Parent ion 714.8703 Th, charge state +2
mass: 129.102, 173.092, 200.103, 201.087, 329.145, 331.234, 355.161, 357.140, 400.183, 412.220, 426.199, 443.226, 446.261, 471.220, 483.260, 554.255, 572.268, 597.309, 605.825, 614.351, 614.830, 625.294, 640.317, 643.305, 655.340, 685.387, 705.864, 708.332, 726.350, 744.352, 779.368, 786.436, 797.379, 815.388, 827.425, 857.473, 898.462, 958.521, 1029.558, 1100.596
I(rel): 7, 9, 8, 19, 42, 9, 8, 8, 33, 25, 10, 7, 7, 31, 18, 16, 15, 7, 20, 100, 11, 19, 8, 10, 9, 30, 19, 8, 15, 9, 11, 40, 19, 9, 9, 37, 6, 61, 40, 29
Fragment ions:
614.351 y6
958.521 y10
329.145 b3
1029.558 y11
786.436 y8
857.473 y9
400.183 b4
471.220 b5
685.387 y7
1100.596 y12
412.220 PADK internal
605.825 y13-H2O 2+
201.087 b2
797.379 b9-H2O
705.864 precursor-H2O 2+
625.294 b7-H2O
483.260 PADKA internal
554.255 b6-H2O
572.268 b6
614.830 y13 2+
643.305 b7
331.234 y3
173.092 a2
815.388 b9
744.352 b8
355.161 APAD internal
640.317 b14-H2O 2+
200.103 QA internal
446.261 y4
443.226 a5
Peptide: AEQAATATAPADKAL [0.99]
Mods: none; Elemental formula: C60H101N17O23; Theoretical neutral mass: 1427.7256 Da; Error: +0.3 ppm; Neutral mass: 1427.726 Da

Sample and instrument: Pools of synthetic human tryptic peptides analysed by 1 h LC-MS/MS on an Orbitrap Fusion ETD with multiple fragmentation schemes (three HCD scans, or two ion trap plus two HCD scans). Recorded for this sample: run type: standard. The fragments were produced by HCD. No biological sample was used; the peptides were synthesised.